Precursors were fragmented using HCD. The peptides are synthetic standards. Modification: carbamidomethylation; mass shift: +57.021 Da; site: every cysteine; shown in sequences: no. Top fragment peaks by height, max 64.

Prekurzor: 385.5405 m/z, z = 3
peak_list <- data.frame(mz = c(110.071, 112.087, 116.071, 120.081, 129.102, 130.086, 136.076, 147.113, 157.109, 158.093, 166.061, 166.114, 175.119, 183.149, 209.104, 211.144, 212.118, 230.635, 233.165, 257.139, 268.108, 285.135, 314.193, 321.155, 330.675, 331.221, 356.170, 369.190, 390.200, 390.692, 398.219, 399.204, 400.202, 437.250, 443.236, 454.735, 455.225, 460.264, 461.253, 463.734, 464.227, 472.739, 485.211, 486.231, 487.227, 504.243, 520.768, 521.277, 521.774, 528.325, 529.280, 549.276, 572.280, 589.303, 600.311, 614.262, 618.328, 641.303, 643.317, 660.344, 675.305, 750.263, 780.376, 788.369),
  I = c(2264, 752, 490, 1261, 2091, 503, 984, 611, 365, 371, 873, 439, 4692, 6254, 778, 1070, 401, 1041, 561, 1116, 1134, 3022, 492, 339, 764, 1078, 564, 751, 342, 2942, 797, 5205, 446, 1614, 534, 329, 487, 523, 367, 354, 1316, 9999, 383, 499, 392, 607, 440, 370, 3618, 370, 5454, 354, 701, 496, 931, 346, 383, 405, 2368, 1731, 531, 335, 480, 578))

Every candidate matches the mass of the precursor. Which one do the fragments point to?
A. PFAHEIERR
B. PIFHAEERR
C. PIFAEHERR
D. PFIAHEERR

B fits best. b and y ions matched: 6 for A, 12 for B, 9 for C and 8 for D.

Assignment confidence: firm
Fragment ions:
mz,ion
110.07,Imm-H
112.09,Imm-R-NH3
120.08,Imm-F
157.11,y(1)-H2O
158.09,y(1)-NH3
166.11,y(2)²⁺
175.12,y(1)
183.15,a(2)
209.10,internal HA
211.14,b(2)
230.64,y(3)²⁺
257.14,internal FH-CO
285.14,internal FH
314.19,y(2)-NH3
330.68,y(5)²⁺
331.22,y(2)
356.17,internal FHA
390.20,y(6)-H2O²⁺
390.69,y(6)-NH3²⁺
398.22,internal IFH
399.20,y(6)²⁺
443.24,y(3)-NH3
460.26,y(3)
463.73,y(7)-H2O²⁺
464.23,y(7)-NH3²⁺
472.74,y(7)²⁺
485.21,internal FHAE
486.23,internal AEER
520.77,y(8)-NH3²⁺
529.28,y(8)²⁺
572.28,y(4)-NH3
589.30,y(4)
643.32,y(5)-NH3
660.34,y(5)
780.38,y(6)-NH3